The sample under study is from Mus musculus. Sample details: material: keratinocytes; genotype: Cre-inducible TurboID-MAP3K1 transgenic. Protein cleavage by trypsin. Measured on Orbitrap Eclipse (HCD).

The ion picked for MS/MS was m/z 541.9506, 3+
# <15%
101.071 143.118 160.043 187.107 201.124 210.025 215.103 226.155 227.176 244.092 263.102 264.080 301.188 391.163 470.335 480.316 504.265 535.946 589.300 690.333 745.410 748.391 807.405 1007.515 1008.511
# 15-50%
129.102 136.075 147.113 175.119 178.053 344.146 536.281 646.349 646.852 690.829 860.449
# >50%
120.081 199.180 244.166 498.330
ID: LLQDFFNGK(cm)ELNK [speculative]
Neutral mass: 1622.830 Da
Fragment ions:
* 101.071 = Q immonium
* 120.081 = F immonium
* 129.102 = y1-H2O
* 147.113 = y1
* 199.180 = a2
* 227.176 = b2
* 391.163 = internal-QDF
* 504.265 = y8(2+)
* 535.946 = parent-H2O(3+)
* 536.281 = parent-NH3(3+)
* 690.333 = y11-H2O(2+)
* 690.829 = y11-NH3(2+)
* 860.449 = y7
* 1007.515 = y8
* 1008.511 = y8 isotope